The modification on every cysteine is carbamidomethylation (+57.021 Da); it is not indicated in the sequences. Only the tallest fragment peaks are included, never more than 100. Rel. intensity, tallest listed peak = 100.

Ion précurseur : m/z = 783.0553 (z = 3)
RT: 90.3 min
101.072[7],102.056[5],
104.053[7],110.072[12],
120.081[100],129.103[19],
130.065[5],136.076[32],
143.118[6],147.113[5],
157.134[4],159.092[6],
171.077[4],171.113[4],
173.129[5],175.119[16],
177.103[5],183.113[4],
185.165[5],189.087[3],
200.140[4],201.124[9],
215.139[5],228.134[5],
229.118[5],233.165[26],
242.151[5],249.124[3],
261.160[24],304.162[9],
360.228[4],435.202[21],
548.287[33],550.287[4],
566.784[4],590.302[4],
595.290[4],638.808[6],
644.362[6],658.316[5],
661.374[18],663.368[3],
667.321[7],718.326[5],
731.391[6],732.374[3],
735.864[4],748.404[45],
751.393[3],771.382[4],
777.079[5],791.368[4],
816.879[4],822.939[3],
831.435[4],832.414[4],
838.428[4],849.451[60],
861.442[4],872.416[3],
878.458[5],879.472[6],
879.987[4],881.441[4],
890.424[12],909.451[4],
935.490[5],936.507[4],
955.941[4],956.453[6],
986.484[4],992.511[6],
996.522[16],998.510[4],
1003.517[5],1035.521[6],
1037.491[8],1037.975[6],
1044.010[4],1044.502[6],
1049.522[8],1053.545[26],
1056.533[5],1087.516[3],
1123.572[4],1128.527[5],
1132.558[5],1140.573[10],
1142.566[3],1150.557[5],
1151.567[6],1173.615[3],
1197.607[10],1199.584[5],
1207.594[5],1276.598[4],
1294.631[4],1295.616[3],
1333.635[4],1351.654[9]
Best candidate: FLVFHSFGGGTGSGFTSLLMER
How sure: high
Formula: C108H159N27O30S
Precursor error: -1.1 ppm
Explained intensity: 67%
Observed mass: 2346.144 Da
Order not fixed by the main ion series: F1-L2, F4-H5
Fragment annotation:
175.12  y1
304.16  y2
435.20  y3
548.29  y4
661.37  y5
748.40  y6
849.45  y7
996.52  y8
1053.55  y9
1140.57  y10
1197.61  y11
1044.01  y20^2
261.16  b2
360.23  b3
644.36  b5
731.39  b6
878.46  b7
935.49  b8
992.51  b9
1049.52  b10
1150.56  b11
1207.59  b12
1294.63  b13
1351.65  b14
831.44  y7-H2O
832.41  y7-NH3
1035.52  y9-H2O
590.30  y11-H2O^2
1132.56  b11-H2O
566.78  b11-H2O^2
595.29  b12-H2O^2
1276.60  b13-H2O
638.81  b13-H2O^2
1333.64  b14-H2O
667.32  b14-H2O^2
233.17  a2
171.08  internal TS-H2O
173.13  internal SL-CO
183.11  internal SL-H2O
189.09  internal TS
201.12  internal SL
249.12  internal FT
102.06  imm. E
104.05  imm. M
110.07  imm. H
120.08  imm. F
1151.57  b11 M+1

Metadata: The sample was prepared from Homo sapiens. Fragmentation was carried out by HCD.